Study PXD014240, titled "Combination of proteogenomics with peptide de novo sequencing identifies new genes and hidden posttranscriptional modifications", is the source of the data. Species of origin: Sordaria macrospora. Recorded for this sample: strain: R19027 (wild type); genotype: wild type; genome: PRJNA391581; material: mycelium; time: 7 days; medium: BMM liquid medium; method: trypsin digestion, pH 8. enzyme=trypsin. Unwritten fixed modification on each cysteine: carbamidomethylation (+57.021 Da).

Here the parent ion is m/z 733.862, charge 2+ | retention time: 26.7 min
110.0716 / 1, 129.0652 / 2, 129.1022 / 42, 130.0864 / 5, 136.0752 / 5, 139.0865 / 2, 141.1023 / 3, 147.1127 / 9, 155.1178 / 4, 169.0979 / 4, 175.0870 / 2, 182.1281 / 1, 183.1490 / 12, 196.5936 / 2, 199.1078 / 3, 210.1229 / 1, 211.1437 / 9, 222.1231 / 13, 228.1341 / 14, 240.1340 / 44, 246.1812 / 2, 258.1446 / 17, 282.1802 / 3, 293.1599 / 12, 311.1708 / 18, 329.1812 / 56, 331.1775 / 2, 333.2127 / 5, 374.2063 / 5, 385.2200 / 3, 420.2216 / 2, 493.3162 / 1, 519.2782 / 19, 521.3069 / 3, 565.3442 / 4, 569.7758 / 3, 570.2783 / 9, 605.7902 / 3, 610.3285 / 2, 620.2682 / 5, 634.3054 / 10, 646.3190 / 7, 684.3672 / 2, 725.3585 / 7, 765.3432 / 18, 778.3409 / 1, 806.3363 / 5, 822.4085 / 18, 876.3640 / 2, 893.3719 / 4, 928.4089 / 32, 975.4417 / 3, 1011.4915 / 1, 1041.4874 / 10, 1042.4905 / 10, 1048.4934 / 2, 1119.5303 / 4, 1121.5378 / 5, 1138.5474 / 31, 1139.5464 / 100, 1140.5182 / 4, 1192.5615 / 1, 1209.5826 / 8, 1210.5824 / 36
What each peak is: 129.1022 (y1-H2O), 130.0864 (y1-NH3), 136.0752 (immonium Y), 141.1023 (int AP-CO), 147.1127 (y1), 169.0979 (int AP), 183.1490 (int PL-CO), 211.1437 (int PL), 240.1340 (b2-H2O), 246.1812 (y2), 258.1446 (b2), 282.1802 (int APL), 311.1708 (b3-H2O), 329.1812 (b3), 333.2127 (y3), 374.2063 (int PLY), 519.2782 (y5), 521.3069 (b5-H2O), 569.7758 (y10 2+), 634.3054 (y6), 684.3672 (b6-H2O), 765.3432 (y7), 928.4089 (y8), 1041.4874 (y9), 1042.4905 (y9 isotope), 1138.5474 (y10), 1192.5615 (y11-NH3), 1209.5826 (y11)
Suggested sequence: EKAPLYMDGESVK
Reliability: 99%
Mods: none; Formula: C64H103N15O22S; Theoretical neutral mass: 1465.7123 Da; Share of listed intensity explained: 57%; Cleavages seen: 10 of 12; Source protein: Vacuolar protein sorting-associated protein 26 (SMACR_04275, A0A8S9A579); Taxon: Sordaria macrospora; Neutral mass: 1465.709 Da; Order taken from the database: E1-K2, G9-E10